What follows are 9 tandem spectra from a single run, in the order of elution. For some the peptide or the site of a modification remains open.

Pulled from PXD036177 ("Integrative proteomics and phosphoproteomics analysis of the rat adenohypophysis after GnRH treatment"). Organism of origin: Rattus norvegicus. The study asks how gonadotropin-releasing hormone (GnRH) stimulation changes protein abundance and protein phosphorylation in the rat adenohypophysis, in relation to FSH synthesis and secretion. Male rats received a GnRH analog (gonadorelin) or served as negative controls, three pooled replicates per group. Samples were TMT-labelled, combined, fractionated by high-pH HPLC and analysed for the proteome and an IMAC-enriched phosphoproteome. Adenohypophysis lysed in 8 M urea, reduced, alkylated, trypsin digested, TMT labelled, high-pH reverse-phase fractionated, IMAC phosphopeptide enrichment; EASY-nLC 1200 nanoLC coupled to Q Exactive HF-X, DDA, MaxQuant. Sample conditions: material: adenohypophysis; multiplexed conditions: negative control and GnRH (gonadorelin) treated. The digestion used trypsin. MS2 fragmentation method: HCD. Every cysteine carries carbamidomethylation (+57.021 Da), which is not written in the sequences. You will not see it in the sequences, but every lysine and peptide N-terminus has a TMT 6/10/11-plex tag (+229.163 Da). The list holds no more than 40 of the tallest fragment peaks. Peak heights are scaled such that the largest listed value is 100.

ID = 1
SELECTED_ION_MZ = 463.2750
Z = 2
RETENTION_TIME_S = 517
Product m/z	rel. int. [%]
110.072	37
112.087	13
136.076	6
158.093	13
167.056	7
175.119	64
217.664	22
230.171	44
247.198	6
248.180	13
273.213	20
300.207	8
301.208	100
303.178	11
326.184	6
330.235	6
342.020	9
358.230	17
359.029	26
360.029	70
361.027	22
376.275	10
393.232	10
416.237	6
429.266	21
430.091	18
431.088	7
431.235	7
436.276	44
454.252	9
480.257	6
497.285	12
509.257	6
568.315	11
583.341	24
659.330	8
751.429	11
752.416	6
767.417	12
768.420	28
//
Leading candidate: QAPGPAR (tentative)
Peak identities: imm R-NH3 (112.09) | y1-NH3 (158.09) | y1 (175.12) | intact tag (230.17) | y3-NH3 (326.18) | a1 (330.24) | b1 (358.23) | b2 (429.27) | y5-NH3 (480.26) | y5 (497.29) | b4 (583.34) | b6 (751.43)

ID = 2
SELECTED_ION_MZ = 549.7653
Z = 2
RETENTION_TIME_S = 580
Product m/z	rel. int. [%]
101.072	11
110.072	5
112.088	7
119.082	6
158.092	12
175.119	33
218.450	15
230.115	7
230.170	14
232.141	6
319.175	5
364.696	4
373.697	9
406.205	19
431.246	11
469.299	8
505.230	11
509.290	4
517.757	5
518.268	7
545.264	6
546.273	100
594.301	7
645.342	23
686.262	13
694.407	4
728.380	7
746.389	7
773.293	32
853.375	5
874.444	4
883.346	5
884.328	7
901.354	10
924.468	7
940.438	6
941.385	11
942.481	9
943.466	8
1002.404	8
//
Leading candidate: CDYQGAR (doubtful)
Peak identities: imm Q (101.07) | imm R-NH3 (112.09) | y1-NH3 (158.09) | y1 (175.12) | intact tag (230.17) | b2 (505.23) | y5 (594.30) | b5 (853.38)

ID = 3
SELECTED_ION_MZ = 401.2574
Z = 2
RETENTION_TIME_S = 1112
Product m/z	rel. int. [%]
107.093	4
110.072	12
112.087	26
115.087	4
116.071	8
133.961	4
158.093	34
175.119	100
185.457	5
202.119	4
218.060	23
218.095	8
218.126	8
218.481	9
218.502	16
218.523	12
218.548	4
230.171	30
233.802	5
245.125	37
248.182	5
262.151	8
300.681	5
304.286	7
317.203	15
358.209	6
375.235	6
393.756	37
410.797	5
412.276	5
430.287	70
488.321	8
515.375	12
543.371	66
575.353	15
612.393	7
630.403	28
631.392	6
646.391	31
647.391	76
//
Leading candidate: unidentified

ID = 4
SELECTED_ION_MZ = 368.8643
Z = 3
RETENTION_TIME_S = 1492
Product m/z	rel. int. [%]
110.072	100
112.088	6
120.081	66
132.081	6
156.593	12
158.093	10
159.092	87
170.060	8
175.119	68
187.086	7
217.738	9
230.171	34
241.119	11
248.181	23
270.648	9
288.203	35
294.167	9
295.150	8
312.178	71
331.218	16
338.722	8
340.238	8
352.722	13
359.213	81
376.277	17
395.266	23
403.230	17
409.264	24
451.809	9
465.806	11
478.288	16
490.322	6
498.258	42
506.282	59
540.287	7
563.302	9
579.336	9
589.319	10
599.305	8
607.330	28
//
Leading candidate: not identified

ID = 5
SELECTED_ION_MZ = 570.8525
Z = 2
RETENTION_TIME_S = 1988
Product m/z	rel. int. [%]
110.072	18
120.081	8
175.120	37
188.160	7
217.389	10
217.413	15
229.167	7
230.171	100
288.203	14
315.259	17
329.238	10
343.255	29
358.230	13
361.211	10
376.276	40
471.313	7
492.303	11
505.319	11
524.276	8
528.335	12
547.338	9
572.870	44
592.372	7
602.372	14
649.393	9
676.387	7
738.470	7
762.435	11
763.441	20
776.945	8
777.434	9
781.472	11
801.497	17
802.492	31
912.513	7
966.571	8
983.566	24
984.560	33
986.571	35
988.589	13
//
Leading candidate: no reliable match

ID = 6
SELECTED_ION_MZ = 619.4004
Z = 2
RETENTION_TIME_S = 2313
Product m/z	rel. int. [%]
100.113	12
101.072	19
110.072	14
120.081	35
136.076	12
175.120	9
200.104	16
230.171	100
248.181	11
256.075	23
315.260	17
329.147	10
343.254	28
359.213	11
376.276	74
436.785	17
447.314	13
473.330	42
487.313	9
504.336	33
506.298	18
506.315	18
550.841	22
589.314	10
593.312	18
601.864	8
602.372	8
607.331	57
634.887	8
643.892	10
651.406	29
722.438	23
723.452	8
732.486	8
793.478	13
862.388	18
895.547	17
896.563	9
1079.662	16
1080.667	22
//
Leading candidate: IYTALAK (tentative)
Peak identities: imm Y (136.08) | intact tag (230.17) | a1 (315.26) | b1 (343.25) | y1 (376.28) | y2 (447.31) | b2 (506.32) | y5 (732.49) | y6 (895.55)

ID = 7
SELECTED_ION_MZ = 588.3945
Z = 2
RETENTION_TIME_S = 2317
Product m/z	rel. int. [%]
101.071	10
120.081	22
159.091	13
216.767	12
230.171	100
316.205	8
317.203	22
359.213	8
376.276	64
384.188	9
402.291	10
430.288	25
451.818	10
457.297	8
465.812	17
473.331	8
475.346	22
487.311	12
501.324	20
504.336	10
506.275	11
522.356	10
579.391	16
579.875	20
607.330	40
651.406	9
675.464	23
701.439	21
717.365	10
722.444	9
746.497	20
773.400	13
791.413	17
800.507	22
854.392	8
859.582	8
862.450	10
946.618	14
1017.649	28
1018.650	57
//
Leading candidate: SIASLVK (leaning); else SLASLVK (doubtful)
Mass alone cannot separate the I and L versions.
Peak identities for the leading candidate: intact tag (230.17) | b1 (317.20) | y1 (376.28) | a2 (402.29) | b2 (430.29) | a3 (473.33) | y2 (475.35) | b3 (501.32) | precursor-H2O(2+) (579.39) | precursor-NH3(2+) (579.88) | y4 (675.46) | b5 (701.44) | y5 (746.50) | b6 (800.51) | y6 (859.58)

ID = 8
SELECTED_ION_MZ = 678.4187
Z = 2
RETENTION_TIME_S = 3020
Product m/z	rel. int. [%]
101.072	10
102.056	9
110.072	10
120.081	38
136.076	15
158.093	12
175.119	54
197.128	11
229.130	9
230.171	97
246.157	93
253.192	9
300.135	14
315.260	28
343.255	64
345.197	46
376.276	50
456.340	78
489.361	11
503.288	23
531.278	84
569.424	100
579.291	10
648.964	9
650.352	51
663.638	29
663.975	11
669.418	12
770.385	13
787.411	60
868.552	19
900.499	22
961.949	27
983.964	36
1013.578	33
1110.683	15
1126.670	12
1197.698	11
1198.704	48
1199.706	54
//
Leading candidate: none found

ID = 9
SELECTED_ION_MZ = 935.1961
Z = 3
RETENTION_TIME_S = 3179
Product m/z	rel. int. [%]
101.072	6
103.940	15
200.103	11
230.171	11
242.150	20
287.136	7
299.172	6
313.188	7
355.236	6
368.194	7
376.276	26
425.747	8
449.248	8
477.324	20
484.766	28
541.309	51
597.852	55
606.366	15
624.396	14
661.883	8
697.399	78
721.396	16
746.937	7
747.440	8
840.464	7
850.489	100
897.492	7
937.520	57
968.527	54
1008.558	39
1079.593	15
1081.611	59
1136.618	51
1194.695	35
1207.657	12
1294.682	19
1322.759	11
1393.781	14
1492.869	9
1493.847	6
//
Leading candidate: no peptide assigned